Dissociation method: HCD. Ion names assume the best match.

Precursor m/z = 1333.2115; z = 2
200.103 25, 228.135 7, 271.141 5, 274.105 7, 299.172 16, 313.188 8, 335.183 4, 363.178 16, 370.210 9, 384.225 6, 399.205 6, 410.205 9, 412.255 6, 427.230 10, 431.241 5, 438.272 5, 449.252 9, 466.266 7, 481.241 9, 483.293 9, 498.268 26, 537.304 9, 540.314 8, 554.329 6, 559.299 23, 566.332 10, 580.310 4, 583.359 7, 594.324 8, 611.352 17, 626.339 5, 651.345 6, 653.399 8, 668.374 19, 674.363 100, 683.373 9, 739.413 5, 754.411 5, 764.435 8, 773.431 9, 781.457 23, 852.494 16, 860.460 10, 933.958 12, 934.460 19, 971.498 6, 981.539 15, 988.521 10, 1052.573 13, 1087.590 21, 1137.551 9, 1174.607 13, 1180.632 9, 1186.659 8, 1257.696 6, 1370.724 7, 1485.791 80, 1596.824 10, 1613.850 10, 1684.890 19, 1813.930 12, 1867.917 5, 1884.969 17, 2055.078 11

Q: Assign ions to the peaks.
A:
449.252 y4+
674.363 y7+
773.431 y8+
860.460 y9+
988.521 y10+
1087.590 y11+
1186.659 y12+
1257.696 y13+
1485.791 y15+
1613.850 y16+
1684.890 y17+
1813.930 y18+
1884.969 y19+
2055.078 y21+
200.103 b2+
299.172 b3+
427.230 b4+
498.268 b5+
611.352 b6+
668.374 b7+
781.457 b8+
852.494 b9+
981.539 b10+
1052.573 b11+
1180.632 b12+
431.241 y4-H2O+
971.498 y10-NH3+
1370.724 y14-H2O+
1596.824 y16-NH3+
410.205 b4-NH3+
481.241 b5-NH3+
594.324 b6-NH3+
651.345 b7-NH3+
764.435 b8-NH3+
583.359 a6+
228.135 int(QV)
313.188 int(QAL)
363.178 int(PGAH)
370.210 int(QALG)
399.205 int(PMAV)
412.255 int(VQAL)
559.299 int(PGAHPV)

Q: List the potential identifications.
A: {"AQVQALGLAEAQPMAVVQSVPGAHPVP": "secure"}

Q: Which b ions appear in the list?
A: b2, b3, b4, b5, b6, b7, b8, b9, b10, b11 and b12.

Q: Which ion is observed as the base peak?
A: m/z: 674.363 | Ion: y7+ | Description: the last 7 residues (PGAHPVP), charge 1+

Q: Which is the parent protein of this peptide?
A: Protein PML (PML, P29590), residues 427 to 453.

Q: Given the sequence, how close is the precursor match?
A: Referenced to the computed m/z of 1333.2102, the error is +1.0 ppm.